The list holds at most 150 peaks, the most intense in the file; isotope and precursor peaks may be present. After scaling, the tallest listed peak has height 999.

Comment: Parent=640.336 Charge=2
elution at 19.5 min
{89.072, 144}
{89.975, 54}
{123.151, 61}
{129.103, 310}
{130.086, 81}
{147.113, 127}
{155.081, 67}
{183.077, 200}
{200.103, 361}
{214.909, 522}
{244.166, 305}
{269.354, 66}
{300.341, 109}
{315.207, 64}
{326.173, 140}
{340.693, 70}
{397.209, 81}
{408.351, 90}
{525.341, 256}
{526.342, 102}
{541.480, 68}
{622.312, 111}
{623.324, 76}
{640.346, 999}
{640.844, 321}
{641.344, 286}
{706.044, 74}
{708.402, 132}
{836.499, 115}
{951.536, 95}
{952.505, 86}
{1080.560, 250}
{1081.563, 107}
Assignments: 129.10: y1-H2O+, 130.09: y1-NH3+, 147.11: y1+, 183.08: b2-NH3+, 200.10: b2+, 708.40: y5+, 836.50: y6+, 951.54: y7+, 1080.56: y8+, 1081.56: y8+ isotope
ID: AQEDKLRYEK (confidence 99%)
Modifications: none; Elemental formula: C55H90N16O19; Share of listed intensity explained: 30%; Bonds covered: 5 of 9; Organism: Plasmodium falciparum; Precursor neutral mass: 1278.657 Da

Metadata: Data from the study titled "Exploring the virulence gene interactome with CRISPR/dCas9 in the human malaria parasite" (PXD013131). The sample comes from Plasmodium falciparum 3D7. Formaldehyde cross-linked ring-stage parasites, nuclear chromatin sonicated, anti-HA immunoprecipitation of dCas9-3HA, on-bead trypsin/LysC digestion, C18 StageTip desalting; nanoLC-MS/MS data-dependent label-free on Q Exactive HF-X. Conditions of this sample: strain: 3D7. Digest: trypsin. Spectra were acquired by HCD fragmentation; the instrument was Q Exactive HF-X.